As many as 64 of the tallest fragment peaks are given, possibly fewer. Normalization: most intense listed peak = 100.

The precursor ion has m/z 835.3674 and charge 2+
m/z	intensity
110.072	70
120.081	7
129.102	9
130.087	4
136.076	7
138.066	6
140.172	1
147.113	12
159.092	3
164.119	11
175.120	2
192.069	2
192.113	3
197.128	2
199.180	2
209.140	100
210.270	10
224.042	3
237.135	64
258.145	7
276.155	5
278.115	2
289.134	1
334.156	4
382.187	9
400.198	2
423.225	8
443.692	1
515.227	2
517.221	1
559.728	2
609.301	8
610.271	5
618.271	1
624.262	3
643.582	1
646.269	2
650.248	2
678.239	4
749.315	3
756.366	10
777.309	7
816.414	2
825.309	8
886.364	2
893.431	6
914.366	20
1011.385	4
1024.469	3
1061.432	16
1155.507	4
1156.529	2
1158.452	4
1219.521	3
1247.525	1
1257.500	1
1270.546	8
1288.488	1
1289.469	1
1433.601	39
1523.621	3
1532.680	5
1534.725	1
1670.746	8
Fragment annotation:
y1 +K 147.113
y2 +E 276.155
y3 +F 423.225
y4 +W 609.301
y5 +F 756.366
y6 +H 893.431
y7 +M 1024.469
y8 +M 1155.507
y9 +D 1270.546
y10 +Y 1433.601
y11 +V 1532.680
b2 +HV 237.135
b3 +Y 400.198
b4 +D 515.227
b5 +M 646.269
b6 +M 777.309
b7 +H 914.366
b8 +F 1061.432
b9 +W 1247.525
b9 2+ 624.262
b11 +FE 1523.621
y1-H2O 129.102
y1-NH3 130.087
y2-H2O 258.145
b3-H2O 382.187
a2 209.140
a5 618.271
a6 749.315
a9 1219.521
int. FW 334.156
int. FWFE 610.271
imm(H) 110.072
imm(F) 120.081
imm(Y) 136.076
imm(W) 159.092
Top candidate: HVYDMMHFWFEK
Confidence: 0.99
Modifications: none
Elemental formula: C80H104N18O18S2
Explained intensity: 83%
Backbone bonds with an ion: 11 of 11
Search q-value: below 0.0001
Residues whose order the peaks leave open: none

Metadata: Material from Bacillus subtilis subsp. subtilis str. 168 was analysed. Recorded for this sample: strain: 168. For digestion, trypsin was used. The mass spectrometer used for acquisition was Q Exactive.